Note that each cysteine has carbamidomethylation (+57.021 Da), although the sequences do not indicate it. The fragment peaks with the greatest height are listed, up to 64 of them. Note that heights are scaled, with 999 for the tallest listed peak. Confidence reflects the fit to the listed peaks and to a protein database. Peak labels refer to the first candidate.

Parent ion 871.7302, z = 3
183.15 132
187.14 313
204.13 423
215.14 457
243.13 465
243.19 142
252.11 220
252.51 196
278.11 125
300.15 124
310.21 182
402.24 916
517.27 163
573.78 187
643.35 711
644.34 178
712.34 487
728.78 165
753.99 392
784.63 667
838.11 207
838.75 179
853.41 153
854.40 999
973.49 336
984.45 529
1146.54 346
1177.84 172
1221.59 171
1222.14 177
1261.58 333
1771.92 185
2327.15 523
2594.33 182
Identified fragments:
204.13 → y2
712.34 → y7
1146.54 → y11
573.78 → y11^2
1261.58 → y12
984.45 → y18^2
243.13 → b2
300.15 → b3
215.14 → a2
Call: IEGAGM[Oxidation]AFESETIDYGTIAHNADGK
P(correct): 90%
Modifications: oxidation on M6; Share of listed intensity explained: 30%; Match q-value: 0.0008; Observed mass: 2612.169 Da; Residues whose order the peaks leave open: I1-E2, A4-A7, F8-I13, Y15-I18, A19-D23, G24-K25

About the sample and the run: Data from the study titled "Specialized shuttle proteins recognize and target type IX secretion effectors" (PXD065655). The sample comes from Flavobacterium johnsoniae. The sample: strain: CJ1827 (streptomycin-resistant derivative of ATCC 17061); material: cell lysate; medium: Casitone Yeast Extract (CYE); extract: anti-GFP co-immunoprecipitation after DSSO cross-linking. For digestion, trypsin was used. The data come from Q Exactive Plus. Where isotope peaks gave a fragment's charge, it was converted to its singly charged m/z.